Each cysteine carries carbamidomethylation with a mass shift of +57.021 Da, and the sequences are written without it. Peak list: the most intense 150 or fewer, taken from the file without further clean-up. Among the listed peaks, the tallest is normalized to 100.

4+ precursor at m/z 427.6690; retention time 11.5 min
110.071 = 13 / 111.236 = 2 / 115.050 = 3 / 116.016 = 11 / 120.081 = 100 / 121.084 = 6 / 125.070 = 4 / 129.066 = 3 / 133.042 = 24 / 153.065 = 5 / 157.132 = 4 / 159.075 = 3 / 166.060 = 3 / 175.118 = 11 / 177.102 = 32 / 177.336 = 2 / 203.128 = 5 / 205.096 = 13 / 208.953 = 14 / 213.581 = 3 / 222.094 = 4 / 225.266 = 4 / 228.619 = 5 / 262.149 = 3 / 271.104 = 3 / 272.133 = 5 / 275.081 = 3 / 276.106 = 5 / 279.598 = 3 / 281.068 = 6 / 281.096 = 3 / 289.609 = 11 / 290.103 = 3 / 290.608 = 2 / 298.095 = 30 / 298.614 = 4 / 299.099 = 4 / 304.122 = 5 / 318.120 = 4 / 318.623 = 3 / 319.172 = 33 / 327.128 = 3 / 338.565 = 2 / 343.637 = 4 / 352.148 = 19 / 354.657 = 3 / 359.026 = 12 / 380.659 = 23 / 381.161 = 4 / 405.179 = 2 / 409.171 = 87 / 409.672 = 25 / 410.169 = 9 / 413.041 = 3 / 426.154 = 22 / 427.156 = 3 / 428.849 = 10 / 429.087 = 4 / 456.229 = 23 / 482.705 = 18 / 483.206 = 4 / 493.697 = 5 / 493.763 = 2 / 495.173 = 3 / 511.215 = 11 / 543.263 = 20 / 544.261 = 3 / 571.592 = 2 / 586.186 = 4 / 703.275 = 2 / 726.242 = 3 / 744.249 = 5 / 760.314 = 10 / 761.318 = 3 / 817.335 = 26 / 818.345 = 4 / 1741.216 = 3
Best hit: CHQCTGFGGCSHGSR, secure, 99%
Calculated mass: 1706.6460 Da
Precursor error: +0.5 ppm
Explained intensity: 77%
Bond coverage: 13 of 14
From protein: Secreted Ly-6/uPAR domain-containing protein 2 (SLURP2, P0DP57)
Location: 25-39
Observed mass: 1706.647 Da
Assignments:
120.081 → F immonium
409.171 → y8^2
319.172 → y3
177.102 → int. GF-CO
298.095 → b2
817.335 → y8
409.672 → y8^2 13C
133.042 → a1
456.229 → y4
380.659 → y7^2
426.154 → int. HQC
543.263 → y5
352.148 → y6^2
482.705 → y9^2
110.071 → H immonium
205.096 → int. GF
511.215 → y10^2
175.118 → y1
760.314 → y7
121.084 → F immonium 13C
272.133 → y5^2
228.619 → y4^2
744.249 → b6
483.206 → y9^2 13C
818.345 → y8 13C
586.186 → b4
343.637 → y6-NH3^2
299.099 → b2 13C
381.161 → y7^2 13C
544.261 → y5 13C
761.318 → y7 13C
427.156 → int. HQC 13C
275.081 → int. GGC
159.075 → int. TG
213.581 → b3^2
726.242 → b6-H2O
115.050 → int. GG
262.149 → y2

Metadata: Species of origin: Homo sapiens. Sample details: material: urine; clinical group: healthy; extract: protein fraction (ultrafiltration retentate, digested); fraction: fraction 7-9; method: LC-MS/MS, Q Exactive. The method of fragmentation was HCD.